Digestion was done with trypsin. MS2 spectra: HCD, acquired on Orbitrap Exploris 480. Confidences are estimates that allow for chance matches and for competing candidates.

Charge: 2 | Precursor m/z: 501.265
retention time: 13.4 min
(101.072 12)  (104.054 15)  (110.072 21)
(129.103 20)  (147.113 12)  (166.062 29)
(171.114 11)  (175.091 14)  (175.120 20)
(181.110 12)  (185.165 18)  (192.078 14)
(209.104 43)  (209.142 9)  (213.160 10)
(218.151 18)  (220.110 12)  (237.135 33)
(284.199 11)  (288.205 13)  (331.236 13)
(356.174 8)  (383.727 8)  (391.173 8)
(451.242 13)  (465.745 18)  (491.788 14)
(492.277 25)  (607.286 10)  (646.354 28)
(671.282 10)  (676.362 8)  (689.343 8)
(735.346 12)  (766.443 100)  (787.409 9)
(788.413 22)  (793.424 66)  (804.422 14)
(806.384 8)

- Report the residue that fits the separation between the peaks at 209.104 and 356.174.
  The spacing of 147.070 matches phenylalanine (F), whose residue mass is 147.068.

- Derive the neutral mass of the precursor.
  Evaluating 2 × (m/z − 1.00728) gives 1000.515 Da.

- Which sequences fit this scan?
  AHFTQELR, probability 0.99

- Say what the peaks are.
  m/z 175.120: y1
m/z 288.205: y2
m/z 646.354: y5
m/z 793.424: y6
m/z 465.745: y7 2+
m/z 209.104: b2
m/z 356.174: b3
m/z 220.110: b4-H2O 2+
m/z 181.110: a2
m/z 101.072: imm. Q
m/z 110.072: imm. H

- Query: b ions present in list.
  b2 and b3.